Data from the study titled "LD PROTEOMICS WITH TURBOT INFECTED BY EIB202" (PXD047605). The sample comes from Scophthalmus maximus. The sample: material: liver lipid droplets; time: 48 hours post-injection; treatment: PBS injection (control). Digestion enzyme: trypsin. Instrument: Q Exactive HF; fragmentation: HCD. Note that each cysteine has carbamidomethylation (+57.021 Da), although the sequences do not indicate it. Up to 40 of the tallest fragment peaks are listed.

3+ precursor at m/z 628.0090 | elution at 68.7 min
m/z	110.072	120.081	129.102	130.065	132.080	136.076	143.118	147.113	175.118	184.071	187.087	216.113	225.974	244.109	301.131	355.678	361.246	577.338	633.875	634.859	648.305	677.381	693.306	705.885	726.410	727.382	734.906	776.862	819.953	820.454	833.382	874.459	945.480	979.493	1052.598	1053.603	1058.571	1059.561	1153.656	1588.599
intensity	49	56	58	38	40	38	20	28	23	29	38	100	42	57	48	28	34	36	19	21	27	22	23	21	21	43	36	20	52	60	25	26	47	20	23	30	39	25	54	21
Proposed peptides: {"GWGLDSLTENVHLVTLK": 0.99}
Modifications: none
Molecular formula: C85H136N22O26
Precursor mass error: +3.0 ppm
Share of listed intensity explained: 47%
Bond coverage: 9 of 16
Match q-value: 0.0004
Measured neutral mass: 1881.005 Da
Order not shown by the fragments: G1-W2, E9-V14, T15-L16
Explained peaks:
110.072 H immonium
129.102 y1-18
147.113 y1
216.113 a2
244.109 b2
301.131 b3
361.246 y3
577.338 y10^2
633.875 y11^2
677.381 y12^2
734.906 y13^2
819.953 y15^2
820.454 y15^2 isotope
1052.598 y9
1153.656 y10